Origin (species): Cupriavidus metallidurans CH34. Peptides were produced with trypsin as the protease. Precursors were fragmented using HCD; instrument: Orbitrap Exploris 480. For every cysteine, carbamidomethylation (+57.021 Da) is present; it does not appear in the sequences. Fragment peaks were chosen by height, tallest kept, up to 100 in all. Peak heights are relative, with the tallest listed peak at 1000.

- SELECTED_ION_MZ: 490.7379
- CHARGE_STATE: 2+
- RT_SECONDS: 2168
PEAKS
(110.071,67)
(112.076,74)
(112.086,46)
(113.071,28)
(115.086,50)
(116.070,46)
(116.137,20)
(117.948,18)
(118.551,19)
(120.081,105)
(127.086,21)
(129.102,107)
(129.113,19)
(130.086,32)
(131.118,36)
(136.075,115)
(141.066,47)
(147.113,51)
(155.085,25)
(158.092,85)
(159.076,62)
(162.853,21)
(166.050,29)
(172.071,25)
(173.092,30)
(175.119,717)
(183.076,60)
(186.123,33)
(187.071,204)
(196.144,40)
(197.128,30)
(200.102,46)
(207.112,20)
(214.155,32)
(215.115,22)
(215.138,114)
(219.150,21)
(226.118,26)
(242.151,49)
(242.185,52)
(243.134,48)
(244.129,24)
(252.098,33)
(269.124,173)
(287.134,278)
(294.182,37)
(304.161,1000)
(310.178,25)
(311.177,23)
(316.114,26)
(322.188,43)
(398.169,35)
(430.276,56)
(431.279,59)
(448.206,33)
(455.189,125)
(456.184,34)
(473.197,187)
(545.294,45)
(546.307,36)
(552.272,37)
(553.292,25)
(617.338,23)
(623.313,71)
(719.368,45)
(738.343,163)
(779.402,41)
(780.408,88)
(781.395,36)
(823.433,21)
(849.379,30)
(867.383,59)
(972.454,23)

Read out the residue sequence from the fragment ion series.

Converting the precursor at m/z 490.7379 (2+) to neutral mass gives 979.461 Da.

The y-ion series, read from the C-terminus, with a start of 19.018 (water plus a proton):
y1 175.119: +156.101 = R
y2 322.188: +147.069 = F
y4 552.272: +230.084 = a gap, perhaps E + T
y5 623.313: +71.041 = A
y6 738.343: +115.030 = D
y7 867.383: +129.040 = E
From the end of the y ladder to the whole peptide (MH+): 113.09 = L/I

The steps fix LEDA{230.084}FR, where a mass stands for residues that they leave open. I and L are not distinguished.

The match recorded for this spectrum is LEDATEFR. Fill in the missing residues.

The gap of 230.084 is TE, calculated 230.090.
Total: 979.461 Da calculated, 979.461 Da from the precursor.

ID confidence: 99%
Identified fragments: {"imm R-17": 112.086, "imm F": 120.081, "imm R": 129.113, "y1-17": 158.092, "y1": 175.119, "a2": 215.138, "b2": 243.134, "internal-EDA": 316.114, "y2": 322.188, "y4": 552.272, "y5": 623.313, "y6": 738.343, "y7-18": 849.379, "y7": 867.383}